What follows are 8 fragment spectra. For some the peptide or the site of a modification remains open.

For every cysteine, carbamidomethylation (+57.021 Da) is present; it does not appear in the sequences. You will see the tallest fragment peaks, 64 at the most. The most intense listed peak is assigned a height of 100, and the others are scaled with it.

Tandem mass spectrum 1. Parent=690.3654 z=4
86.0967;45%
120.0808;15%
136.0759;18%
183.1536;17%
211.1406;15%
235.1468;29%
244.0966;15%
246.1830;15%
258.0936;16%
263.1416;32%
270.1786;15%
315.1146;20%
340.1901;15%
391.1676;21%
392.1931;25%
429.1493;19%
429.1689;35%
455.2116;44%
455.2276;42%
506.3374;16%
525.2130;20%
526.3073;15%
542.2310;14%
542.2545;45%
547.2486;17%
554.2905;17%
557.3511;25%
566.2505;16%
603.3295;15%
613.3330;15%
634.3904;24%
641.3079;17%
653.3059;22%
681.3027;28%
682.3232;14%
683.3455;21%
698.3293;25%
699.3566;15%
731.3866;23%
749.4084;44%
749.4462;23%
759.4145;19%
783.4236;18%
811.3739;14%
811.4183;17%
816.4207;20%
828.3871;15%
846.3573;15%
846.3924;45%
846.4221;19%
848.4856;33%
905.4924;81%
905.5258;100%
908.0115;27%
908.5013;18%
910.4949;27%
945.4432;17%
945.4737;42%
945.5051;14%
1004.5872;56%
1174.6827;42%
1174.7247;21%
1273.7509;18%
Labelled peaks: nothing assigned
Interpretation: unknown

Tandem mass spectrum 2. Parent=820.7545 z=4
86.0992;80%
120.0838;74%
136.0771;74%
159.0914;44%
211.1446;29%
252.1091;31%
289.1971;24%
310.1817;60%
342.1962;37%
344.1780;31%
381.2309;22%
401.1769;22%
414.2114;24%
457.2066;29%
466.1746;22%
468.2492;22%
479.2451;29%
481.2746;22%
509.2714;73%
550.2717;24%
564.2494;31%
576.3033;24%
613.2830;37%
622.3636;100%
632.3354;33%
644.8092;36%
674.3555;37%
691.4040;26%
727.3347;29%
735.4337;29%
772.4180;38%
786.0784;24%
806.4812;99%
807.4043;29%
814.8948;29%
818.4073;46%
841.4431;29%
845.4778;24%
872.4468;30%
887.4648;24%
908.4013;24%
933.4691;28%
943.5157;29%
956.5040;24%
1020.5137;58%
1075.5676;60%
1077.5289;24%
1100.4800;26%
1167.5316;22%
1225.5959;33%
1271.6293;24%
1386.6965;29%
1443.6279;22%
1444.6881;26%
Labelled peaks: nothing assigned
Interpretation: no peptide assigned

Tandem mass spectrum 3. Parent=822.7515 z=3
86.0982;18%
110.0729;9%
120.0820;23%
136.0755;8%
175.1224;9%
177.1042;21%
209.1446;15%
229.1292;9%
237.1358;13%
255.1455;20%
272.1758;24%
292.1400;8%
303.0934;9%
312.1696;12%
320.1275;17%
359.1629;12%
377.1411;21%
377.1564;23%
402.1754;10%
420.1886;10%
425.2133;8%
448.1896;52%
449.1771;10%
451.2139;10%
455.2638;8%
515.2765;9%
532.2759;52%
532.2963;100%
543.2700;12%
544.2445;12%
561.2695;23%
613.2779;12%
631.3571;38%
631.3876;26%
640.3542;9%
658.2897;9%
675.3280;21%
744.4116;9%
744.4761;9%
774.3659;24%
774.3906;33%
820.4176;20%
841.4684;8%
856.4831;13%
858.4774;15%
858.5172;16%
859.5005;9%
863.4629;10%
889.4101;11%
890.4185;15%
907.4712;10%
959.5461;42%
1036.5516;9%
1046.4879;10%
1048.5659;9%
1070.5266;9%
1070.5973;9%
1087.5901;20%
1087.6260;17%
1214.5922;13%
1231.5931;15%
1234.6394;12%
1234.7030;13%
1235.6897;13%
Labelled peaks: nothing assigned
Interpretation: no reliable match

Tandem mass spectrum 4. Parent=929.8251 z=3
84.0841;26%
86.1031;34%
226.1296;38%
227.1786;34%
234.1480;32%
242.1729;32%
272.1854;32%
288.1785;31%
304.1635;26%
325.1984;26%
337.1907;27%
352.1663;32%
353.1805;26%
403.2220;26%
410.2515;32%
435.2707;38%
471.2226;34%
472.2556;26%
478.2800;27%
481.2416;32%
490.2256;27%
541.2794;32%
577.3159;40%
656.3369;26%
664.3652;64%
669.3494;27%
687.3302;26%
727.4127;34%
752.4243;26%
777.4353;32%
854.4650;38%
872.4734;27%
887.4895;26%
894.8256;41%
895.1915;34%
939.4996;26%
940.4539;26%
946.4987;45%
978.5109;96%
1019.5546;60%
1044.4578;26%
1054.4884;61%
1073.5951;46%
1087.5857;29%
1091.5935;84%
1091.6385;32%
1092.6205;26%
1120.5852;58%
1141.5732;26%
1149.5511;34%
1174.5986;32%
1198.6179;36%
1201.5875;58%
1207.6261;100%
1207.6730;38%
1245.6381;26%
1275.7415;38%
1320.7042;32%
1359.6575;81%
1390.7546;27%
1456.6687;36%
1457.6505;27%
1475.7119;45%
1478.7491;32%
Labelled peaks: nothing assigned
Interpretation: no peptide assigned

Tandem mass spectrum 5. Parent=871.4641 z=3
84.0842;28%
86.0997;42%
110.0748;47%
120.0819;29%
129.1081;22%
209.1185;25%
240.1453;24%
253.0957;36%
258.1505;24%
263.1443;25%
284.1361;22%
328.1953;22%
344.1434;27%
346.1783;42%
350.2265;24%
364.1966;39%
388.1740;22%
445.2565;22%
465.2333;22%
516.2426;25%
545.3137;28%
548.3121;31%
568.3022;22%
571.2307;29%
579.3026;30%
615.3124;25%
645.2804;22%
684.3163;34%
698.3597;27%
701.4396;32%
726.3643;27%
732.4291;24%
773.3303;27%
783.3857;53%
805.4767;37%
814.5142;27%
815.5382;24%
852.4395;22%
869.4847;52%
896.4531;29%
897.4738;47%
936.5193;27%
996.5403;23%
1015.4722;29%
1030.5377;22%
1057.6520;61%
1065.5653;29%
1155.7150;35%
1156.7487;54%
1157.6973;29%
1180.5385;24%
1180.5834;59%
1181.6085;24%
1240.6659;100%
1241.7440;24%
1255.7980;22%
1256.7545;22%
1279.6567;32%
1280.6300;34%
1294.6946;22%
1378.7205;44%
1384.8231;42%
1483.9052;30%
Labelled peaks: nothing assigned
Interpretation: no peptide assigned

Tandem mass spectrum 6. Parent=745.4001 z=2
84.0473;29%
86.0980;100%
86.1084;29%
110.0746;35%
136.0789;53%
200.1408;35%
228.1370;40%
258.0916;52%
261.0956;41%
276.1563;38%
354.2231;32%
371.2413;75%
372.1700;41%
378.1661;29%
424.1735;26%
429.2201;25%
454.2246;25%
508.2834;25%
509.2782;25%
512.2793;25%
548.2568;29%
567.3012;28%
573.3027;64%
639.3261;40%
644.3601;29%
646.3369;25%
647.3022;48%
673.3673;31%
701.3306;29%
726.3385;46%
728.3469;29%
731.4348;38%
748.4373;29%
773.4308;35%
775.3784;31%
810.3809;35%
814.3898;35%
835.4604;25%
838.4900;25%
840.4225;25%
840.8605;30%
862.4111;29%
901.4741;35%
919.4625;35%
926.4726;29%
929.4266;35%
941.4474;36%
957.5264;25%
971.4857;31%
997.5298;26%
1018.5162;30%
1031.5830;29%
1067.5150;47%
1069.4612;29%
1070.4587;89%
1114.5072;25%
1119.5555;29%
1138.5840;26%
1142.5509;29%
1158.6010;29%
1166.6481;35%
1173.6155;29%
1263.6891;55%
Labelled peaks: nothing assigned
Interpretation: unknown

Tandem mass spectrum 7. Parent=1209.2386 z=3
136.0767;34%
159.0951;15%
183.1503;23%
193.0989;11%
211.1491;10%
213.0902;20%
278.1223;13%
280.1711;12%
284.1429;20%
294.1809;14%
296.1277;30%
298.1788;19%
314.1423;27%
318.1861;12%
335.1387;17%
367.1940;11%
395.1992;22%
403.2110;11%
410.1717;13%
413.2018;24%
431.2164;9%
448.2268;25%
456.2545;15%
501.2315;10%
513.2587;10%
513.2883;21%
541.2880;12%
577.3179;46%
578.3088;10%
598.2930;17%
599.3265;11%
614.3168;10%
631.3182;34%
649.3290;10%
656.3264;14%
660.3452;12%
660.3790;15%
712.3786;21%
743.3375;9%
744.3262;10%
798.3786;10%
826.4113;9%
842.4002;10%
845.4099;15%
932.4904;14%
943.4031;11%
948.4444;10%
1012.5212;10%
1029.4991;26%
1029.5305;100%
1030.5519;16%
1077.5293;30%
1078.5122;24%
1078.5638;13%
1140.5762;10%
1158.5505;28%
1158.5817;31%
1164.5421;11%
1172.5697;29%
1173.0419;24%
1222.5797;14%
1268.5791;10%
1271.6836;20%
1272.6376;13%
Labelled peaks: nothing assigned
Interpretation: unidentified

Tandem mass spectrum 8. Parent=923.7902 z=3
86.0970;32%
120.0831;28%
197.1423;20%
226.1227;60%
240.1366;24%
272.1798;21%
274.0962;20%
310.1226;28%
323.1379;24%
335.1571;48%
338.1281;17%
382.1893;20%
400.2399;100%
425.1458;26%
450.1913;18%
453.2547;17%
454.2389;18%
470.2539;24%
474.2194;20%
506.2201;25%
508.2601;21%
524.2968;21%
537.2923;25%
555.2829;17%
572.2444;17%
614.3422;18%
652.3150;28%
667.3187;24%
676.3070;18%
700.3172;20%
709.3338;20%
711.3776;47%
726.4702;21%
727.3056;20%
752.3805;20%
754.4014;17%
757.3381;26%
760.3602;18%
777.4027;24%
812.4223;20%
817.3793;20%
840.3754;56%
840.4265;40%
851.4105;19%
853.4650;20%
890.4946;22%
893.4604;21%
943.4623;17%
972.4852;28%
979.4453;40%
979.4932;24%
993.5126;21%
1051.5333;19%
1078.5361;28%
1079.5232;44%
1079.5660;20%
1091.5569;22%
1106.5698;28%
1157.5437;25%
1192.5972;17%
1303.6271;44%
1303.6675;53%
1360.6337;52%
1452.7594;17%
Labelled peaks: nothing assigned
Interpretation: unidentified

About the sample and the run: The sample was prepared from Homo sapiens. Protein digestion was performed with trypsin. Data were collected on TripleTOF 5600.